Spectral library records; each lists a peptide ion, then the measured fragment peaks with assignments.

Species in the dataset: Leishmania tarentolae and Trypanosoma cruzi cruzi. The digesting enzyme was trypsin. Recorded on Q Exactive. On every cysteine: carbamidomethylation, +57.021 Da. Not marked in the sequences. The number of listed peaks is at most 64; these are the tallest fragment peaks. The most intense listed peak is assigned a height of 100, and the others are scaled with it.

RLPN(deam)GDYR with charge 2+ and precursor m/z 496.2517
70.0659	10	P immonium
86.0972	1	L/I immonium
104.0534	5	?
110.0718	2	?
112.0874	7	R-NH3 immonium
115.0870	2	?
116.0711	2	?
130.0687	1	?
136.0762	8	Y immonium
140.0826	2	?
157.1089	8	y1-H2O
158.0927	4	y1-NH3
175.0910	3	?
175.1196	10	y1
183.1499	2	?
203.0856	2	?
206.0932	2	?
225.1715	9	?
242.1984	4	a2
253.1662	3	b2-NH3
270.1937	6	b2
321.1562	4	y2-NH3
338.1830	100	y2
385.1365	2	PN(deam)GD internal
385.2567	3	?
410.2874	1	?
447.2570	1	?
465.2465	2	b4-NH3
482.2735	16	b4
510.2308	6	y4
582.3391	4	?
625.2565	3	y5
637.2953	4	b6-NH3
654.3220	40	b6
661.3907	1	?
722.3119	4	y6
835.3994	1	y7
861.4762	1	?
Probability correct: 0.99

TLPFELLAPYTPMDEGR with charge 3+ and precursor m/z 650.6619
136.0758	11	Y immonium
141.1020	3	AP-CO internal
142.1223	3	?
143.1175	4	?
153.1021	6	?
169.0972	4	AP internal
175.1192	5	y1
187.1441	84	a2
201.1057	8	PM-CO internal
215.1389	19	b2
217.1335	22	PF-CO internal
229.1005	4	PM internal
232.1405	14	y2
233.1280	28	PY-CO internal
243.1344	3	EL internal
245.1284	19	PF internal
261.1234	24	PY internal
262.1549	3	?
265.1177	4	YT internal
277.1174	4	FE internal
316.1642	4	?
318.1453	3	?
344.1609	3	PYT-H2O internal
346.1757	3	?
352.6551	23	y6²⁺
356.2195	3	ELL internal
361.1830	25	y3
362.1702	23	PYT internal
374.1711	44	PFE internal
390.2020	4	FEL internal
391.1982	3	?
394.1739	4	y7-H2O²⁺
403.1795	4	y7²⁺
433.2085	3	APYT internal
445.2147	3	?
459.2595	7	b4
476.2100	16	y4
487.2555	35	LPFE internal
524.2321	6	y9-H2O²⁺
533.2403	4	y9²⁺
558.2914	9	?
570.2897	5	b5-H2O
572.3435	6	?
600.3395	16	PFELL internal
607.2502	18	y5
643.3822	8	?
671.3765	30	PFELLA internal
673.3895	3	a6
683.3737	9	b6-H2O
687.2790	3	y6-NH3
701.3858	6	b6
704.3034	100	y6
754.4117	5	?
761.3216	5	?
768.4315	3	?
796.4587	5	b7-H2O
805.3506	24	y7
867.4960	4	b8-H2O
931.4880	3	?
968.4164	14	y8
1047.4607	8	y9-H2O
1065.4667	38	y9
1136.5071	10	y10
1249.5906	3	y11
Probability correct: 0.99

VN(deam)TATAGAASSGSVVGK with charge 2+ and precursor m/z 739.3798
117.1028	8	?
129.1023	9	y1-H2O
130.0864	6	y1-NH3
130.3668	6	?
147.1130	8	y1
173.0923	12	TA internal
186.1230	10	y2-H2O
199.0713	8	N(deam)T-H2O internal
204.1351	51	y2
215.1034	13	b2
217.0826	9	N(deam)T internal
270.1090	24	N(deam)TA-H2O internal
271.9732	7	?
276.7190	6	?
288.1197	22	N(deam)TA internal
298.1401	18	b3-H2O
303.2039	35	y3
316.1514	11	b3
353.1494	7	?
369.1761	9	b4-H2O
371.1550	24	?
387.1863	9	b4
389.1657	10	N(deam)TAT internal
402.2704	8	y4
412.2548	7	?
424.1804	8	?
442.1937	18	?
470.2263	12	b5-H2O
487.1998	9	?
541.2691	9	b6-H2O
546.3264	13	y6
588.2731	8	?
633.3546	18	y7
720.3894	28	y8
721.3826	9	?
730.8745	12	prec-NH3²⁺
791.4218	43	y9
862.4704	30	y10
919.4869	100	y11
990.5213	63	y12
1058.4779	13	b13-H2O
1091.5784	48	y13
1092.5614	19	?
1162.5985	27	y14
1391.7449	8	?
Probability correct: 0.98

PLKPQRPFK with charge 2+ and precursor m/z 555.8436
84.0815	19	K-NH3 immonium
86.0971	2	L/I immonium
101.1079	1	K immonium
129.1027	100	y1-H2O
147.1132	2	y1
183.1496	56	a2
197.1649	1	?
211.1445	24	b2
242.1866	16	LK internal
252.1704	2	?
339.2396	7	b3
382.2204	6	PQR internal
386.7275	2	y6²⁺
391.2349	3	y3
450.7754	5	y7²⁺
547.3362	2	y4
626.3409	1	PQRPF internal
644.3539	10	?
675.3946	3	y5
720.4521	1	b6
754.4362	2	?
755.4241	4	y6-NH3
772.4483	85	y6
900.5436	15	y7
1013.6248	4	y8
Probability correct: 0.99

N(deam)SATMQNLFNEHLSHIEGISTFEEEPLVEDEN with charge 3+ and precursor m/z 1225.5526
259.0919	10	EE internal
262.1025	18	y2
310.2104	18	PLV internal
344.1438	11	VED internal
356.1066	10	EDE-H2O internal
357.1389	15	b4-H2O
359.1180	8	y3-H2O
374.1177	15	EDE internal
375.1497	11	b4
377.1288	18	y3
393.2487	10	?
421.2447	7	?
439.2540	22	EPLV internal
473.1862	10	VEDE internal
488.1696	22	y4-H2O
506.1731	31	y4
554.2812	47	PLVED internal
605.2408	19	y5
634.2458	9	b6
683.3210	19	PLVEDE internal
748.2918	7	b7
797.3688	11	y7-H2O
798.3508	17	y7-NH3
815.3781	91	y7
861.3842	11	b8
863.3837	8	b15²⁺
893.3918	9	?
944.4228	12	y8
984.4438	9	b17²⁺
1012.9584	17	b18²⁺
1061.0007	9	b19-NH3²⁺
1069.5029	31	b19²⁺
1069.9882	16	?
1104.0045	11	b20-H2O²⁺
1113.0112	11	b20²⁺
1154.5353	14	b21-H2O²⁺
1163.5361	8	b21²⁺
1228.0703	21	b22-H2O²⁺
1237.0682	14	b22²⁺
1243.5665	9	?
1292.5879	9	b23-H2O²⁺
1301.6006	29	b23²⁺
1302.0859	19	?
1334.6361	7	?
1357.1165	9	b24-H2O²⁺
1358.1224	11	?
1366.1168	43	b24²⁺
1388.5956	12	b12
1412.6249	11	?
1416.6456	8	?
1421.6359	20	b25-H2O²⁺
1430.6395	100	b25²⁺
1479.1636	11	b26²⁺
1526.6986	15	b27-H2O²⁺
1535.7096	28	b27²⁺
1536.6713	18	?
1576.7336	9	b28-NH3²⁺
1585.2354	14	b28²⁺
1588.7153	8	b14
1725.7760	7	b15
1838.8407	11	b16
1967.8904	16	b17
2024.9250	8	b18
2137.9846	18	b19
Probability correct: 0.85

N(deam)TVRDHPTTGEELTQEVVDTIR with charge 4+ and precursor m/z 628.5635
175.1185	34	y1
197.1284	28	?
210.0254	51	?
253.9882	10	?
258.1077	13	?
265.9979	10	?
291.1745	9	?
389.2509	28	y3
404.7355	19	?
417.2469	18	?
460.2697	18	?
468.7845	19	?
471.2567	10	y8-H2O²⁺
495.3009	19	?
495.7964	24	?
504.2811	54	y4
504.8052	16	?
512.2462	15	b9²⁺
539.2825	15	?
541.2580	9	?
543.7296	7	?
545.3028	32	?
553.3169	8	?
561.8142	40	?
581.3423	20	?
587.2746	9	b5
603.3455	72	y5
605.2776	36	b11²⁺
615.0015	9	?
616.3391	58	?
623.3401	10	?
623.6763	22	?
635.3450	11	?
652.8455	9	?
655.7968	13	?
660.8015	10	b12-H2O²⁺
669.7993	100	b12²⁺
680.4128	33	?
702.4104	51	y6
724.3351	39	b6
726.3461	38	b13²⁺
740.4391	11	?
763.4092	68	?
767.8605	26	b14-H2O²⁺
768.3560	36	b14-NH3²⁺
780.4749	10	?
808.4641	65	?
825.4913	14	?
831.4579	39	y7
841.3997	19	?
844.9591	21	?
845.4610	26	?
878.4363	83	?
894.4904	12	?
895.0073	10	?
896.9073	13	b16-NH3²⁺
905.4214	11	b16²⁺
905.9164	16	b16²⁺ M+1
936.5673	12	?
942.4917	22	y8-NH3
949.4726	72	?
959.5182	16	y8
1077.5723	26	?
1400.4054	8	?
Probability correct: 0.90